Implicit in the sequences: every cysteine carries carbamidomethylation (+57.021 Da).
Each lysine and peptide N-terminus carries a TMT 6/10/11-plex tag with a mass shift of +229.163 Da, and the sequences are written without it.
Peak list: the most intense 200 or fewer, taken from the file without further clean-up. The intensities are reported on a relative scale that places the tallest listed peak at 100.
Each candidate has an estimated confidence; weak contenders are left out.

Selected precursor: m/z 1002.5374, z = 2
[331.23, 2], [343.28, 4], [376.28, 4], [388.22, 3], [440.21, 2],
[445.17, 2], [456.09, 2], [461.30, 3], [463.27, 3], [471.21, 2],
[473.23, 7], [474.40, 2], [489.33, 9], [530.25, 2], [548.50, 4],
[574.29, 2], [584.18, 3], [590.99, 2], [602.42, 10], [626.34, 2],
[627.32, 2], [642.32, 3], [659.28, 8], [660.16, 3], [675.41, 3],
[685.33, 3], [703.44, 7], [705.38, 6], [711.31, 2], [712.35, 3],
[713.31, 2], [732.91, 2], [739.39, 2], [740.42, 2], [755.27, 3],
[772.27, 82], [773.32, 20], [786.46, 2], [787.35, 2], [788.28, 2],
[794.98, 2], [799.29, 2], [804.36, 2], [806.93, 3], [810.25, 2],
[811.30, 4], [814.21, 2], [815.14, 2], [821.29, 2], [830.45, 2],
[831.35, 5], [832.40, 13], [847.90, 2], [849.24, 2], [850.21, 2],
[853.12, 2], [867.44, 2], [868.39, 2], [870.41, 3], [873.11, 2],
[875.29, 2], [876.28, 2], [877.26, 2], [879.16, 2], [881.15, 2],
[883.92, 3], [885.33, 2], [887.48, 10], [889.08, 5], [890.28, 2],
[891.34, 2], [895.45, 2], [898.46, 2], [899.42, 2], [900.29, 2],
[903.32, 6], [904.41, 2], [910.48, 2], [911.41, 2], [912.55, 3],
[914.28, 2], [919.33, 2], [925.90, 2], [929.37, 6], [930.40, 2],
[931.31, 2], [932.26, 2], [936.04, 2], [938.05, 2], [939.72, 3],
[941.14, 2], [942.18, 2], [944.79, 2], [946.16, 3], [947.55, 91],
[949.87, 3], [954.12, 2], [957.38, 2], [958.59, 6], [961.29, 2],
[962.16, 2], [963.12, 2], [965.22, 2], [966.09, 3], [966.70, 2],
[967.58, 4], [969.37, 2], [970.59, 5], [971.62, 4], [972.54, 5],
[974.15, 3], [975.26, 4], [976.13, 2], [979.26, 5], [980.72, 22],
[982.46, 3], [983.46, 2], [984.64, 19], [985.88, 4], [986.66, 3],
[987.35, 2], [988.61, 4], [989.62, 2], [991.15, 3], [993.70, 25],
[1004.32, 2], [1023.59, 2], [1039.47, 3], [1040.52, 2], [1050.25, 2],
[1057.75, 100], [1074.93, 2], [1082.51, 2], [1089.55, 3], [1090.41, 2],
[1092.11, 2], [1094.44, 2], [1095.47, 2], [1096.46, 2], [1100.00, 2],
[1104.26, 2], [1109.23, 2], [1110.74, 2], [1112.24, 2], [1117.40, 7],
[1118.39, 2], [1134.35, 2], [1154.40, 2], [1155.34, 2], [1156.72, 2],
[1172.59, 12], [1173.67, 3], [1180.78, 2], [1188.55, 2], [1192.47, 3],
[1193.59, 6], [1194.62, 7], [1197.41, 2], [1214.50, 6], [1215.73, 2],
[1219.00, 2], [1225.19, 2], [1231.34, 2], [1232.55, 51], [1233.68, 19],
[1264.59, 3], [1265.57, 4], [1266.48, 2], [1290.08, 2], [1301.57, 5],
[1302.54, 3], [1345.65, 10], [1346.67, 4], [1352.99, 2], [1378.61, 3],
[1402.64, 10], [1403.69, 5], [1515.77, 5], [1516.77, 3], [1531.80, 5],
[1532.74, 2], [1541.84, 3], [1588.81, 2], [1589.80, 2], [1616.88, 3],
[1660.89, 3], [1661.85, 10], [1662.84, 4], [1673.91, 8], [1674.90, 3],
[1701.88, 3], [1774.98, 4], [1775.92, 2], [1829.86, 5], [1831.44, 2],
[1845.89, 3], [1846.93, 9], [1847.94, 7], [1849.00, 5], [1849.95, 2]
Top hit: TGTLTEDGLDLWGIQR
Probability correct: 0.99
Runners-up: none close
Modifications: only the fixed ones
Molecular formula: C85[13C]4H143N22[15N]O29
Precursor mass error: +3.8 ppm
Intensity explained: 57%
Backbone bonds with an ion: 14 of 15
Taxon: Homo sapiens
Neutral mass: 2003.060 Da
Order taken from the database: G8-L9
Identified fragments:
| m/z | ion |
|---|---|
| 473.23 | y4 |
| 659.28 | y5 |
| 772.27 | y6 |
| 887.48 | y7 |
| 1057.75 | y9 |
| 1172.59 | y10 |
| 1301.57 | y11 |
| 1402.64 | y12 |
| 1515.77 | y13 |
| 1616.88 | y14 |
| 1673.91 | y15 |
| 331.23 | b1 |
| 388.22 | b2 |
| 489.33 | b3 |
| 602.42 | b4 |
| 703.44 | b5 |
| 832.40 | b6 |
| 947.55 | b7 |
| 1232.55 | b10 |
| 1345.65 | b11 |
| 1531.80 | b12 |
| 1588.81 | b13 |
| 1701.88 | b14 |
| 1829.86 | b15 |
| 870.41 | y7-NH3 |
| 982.46 | y8-H2O |
| 1039.47 | y9-H2O |
| 685.33 | b5-H2O |
| 929.37 | b7-H2O |
| 1214.50 | b10-H2O |
| 461.30 | a3 |
| 574.29 | a4 |
| 675.41 | a5 |
| 804.36 | a6 |
| 993.70 | p-H2O^2 |
| 474.40 | y4 M+1 |
| 660.16 | y5 M+1 |
| 773.32 | y6 M+1 |
| 930.40 | b7-H2O M+1 |
| 1173.67 | y10 M+1 |
| 1233.68 | b10 M+1 |
| 1302.54 | y11 M+1 |
| 1346.67 | b11 M+1 |
| 1403.69 | y12 M+1 |
| 1516.77 | y13 M+1 |
| 1532.74 | b12 M+1 |
| 1589.80 | b13 M+1 |
| 1674.90 | y15 M+1 |

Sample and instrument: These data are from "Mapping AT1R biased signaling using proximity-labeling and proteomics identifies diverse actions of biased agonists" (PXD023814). Species of origin: Homo sapiens. Recorded for this sample: material: cells (streptavidin-enriched proximity-labeled proteins); genotype: doxycycline-inducible AT1R-APEX overexpression; extract: biotin-streptavidin enrichment; method: TMT multiplexed labeling, Orbitrap. Proteins were digested with trypsin. Fragment ions were generated by CID. Low-resolution MS/MS; allow 0.5 m/z on fragment masses.